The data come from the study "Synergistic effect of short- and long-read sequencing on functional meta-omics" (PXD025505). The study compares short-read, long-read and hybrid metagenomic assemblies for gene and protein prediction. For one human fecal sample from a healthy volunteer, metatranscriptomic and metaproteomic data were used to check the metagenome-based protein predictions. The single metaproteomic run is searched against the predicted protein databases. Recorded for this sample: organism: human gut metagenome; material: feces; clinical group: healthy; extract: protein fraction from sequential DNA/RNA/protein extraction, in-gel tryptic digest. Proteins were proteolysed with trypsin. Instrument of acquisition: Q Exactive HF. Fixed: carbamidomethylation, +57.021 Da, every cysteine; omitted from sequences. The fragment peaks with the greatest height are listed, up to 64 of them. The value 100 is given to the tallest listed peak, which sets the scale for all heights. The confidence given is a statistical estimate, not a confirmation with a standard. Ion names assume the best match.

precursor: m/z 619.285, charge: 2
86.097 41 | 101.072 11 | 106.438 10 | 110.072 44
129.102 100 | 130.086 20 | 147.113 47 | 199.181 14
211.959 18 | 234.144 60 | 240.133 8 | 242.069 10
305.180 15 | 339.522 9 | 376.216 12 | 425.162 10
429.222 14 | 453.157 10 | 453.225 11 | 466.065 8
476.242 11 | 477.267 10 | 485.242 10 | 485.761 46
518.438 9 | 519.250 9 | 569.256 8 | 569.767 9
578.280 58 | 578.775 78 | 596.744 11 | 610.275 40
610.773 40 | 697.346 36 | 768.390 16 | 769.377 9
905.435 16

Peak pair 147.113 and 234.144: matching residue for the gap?
Subtraction gives 87.031, which matches the residue mass of serine (S) (87.032).

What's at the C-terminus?
Lysine (K).

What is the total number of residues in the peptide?
Number of residues: 12.

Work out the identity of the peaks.
147.113 → y1 +K
234.144 → y2 +S
305.180 → y3 +A
376.216 → y4 +A
477.267 → y5 +T
697.346 → y7 +GY
768.390 → y8 +A
905.435 → y9 +H
453.225 → y9(2+)
129.102 → y1-H2O
130.086 → y1-NH3
453.157 → b4-NH3
101.072 → a1
610.275 → precursor-H2O(2+)
610.773 → precursor-NH3(2+)
110.072 → imm(H)

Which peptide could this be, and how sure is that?
1. QGM(+15.99)HAGYTAASK (99%)

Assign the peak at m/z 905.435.
Assignment for m/z 905.435: y9, i.e. the last 9 residues (HAGYTAASK), charge 1+.

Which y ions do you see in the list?
y1, y2, y3, y4, y5, y7, y8 and y9.